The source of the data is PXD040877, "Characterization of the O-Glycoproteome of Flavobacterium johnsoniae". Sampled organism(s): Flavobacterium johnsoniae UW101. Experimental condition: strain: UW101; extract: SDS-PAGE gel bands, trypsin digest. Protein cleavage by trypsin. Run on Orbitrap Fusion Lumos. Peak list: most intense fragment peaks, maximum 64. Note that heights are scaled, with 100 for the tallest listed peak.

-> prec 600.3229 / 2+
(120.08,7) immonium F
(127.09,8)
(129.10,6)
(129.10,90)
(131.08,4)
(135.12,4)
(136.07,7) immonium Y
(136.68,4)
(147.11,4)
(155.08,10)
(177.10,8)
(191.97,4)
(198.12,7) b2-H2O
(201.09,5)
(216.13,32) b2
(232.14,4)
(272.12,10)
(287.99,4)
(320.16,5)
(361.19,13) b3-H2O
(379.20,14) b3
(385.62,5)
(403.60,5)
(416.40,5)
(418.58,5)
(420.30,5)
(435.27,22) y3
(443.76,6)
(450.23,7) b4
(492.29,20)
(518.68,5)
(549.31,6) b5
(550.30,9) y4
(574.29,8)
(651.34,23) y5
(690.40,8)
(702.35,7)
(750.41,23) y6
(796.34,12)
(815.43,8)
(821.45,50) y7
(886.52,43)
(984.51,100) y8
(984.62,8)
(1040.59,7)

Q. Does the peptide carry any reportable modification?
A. No, nothing to report.

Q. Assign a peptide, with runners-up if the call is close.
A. SKYAVTDLFR
Certainty: firm, 99%
Other possibilities: none

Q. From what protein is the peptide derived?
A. Large ribosomal subunit protein bL17 (rplQ, A5FN14), residues 72 to 81.

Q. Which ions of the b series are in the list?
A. b2, b3, b4 and b5.

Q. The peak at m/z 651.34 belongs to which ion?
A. The annotation at m/z 651.34 is y5, which stands for the last 5 residues (TDLFR), charge 1+.